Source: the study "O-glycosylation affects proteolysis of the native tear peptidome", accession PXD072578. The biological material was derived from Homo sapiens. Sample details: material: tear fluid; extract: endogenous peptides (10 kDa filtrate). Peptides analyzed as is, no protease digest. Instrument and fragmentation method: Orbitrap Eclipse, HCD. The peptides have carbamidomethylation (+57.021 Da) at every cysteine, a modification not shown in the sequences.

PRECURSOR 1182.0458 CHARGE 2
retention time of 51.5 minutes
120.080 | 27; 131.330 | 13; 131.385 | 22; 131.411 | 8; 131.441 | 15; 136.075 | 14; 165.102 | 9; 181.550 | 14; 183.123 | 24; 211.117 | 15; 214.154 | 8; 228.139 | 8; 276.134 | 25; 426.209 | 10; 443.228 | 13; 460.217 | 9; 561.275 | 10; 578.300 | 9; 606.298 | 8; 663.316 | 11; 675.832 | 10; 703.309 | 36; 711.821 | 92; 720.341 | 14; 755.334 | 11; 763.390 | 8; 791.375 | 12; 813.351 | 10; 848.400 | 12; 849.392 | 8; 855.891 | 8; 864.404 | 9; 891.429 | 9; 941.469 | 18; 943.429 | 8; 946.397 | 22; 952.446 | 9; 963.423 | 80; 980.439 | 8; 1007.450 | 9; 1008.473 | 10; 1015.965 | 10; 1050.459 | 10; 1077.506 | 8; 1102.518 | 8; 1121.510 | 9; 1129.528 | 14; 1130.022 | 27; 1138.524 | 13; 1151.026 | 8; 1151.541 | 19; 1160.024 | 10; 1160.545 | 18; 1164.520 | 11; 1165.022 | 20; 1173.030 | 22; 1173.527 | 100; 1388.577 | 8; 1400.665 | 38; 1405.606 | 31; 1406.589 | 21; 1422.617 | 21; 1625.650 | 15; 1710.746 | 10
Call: RATNYNAGDRSTDYGIFQINS
Confidence in the match: strong
Modified residues: none | Mass error: -7.1 ppm | Explained intensity: 62% | Bond coverage: 9 of 20 | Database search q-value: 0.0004 | Residues whose order the peaks leave open: R1-N4, R10-D13, Y14-Q18, I19-N20
Assignments: 120.080 immonium F | 136.075 immonium Y | 211.117 b_2-NH3 | 276.134 internal-FQ | 426.209 b_4-NH3 | 443.228 b_4 | 578.300 a_5 | 606.298 b_5 | 703.309 b_6-NH3 | 711.821 b_13(2+) | 720.341 b_6 | 791.375 b_7 | 813.351 b_15-NH3(2+) | 848.400 b_8 | 941.469 y_8 | 943.429 b_17-NH3(2+) | 946.397 b_9-NH3 | 963.423 b_9 | 1007.450 b_18-NH3(2+) | 1015.965 b_18(2+) | 1129.528 b_20(2+) | 1130.022 b_20(2+) M+1 | 1173.030 precursor-H2O(2+) | 1173.527 precursor-NH3(2+) | 1400.665 y_12 | 1405.606 b_13-NH3 | 1422.617 b_13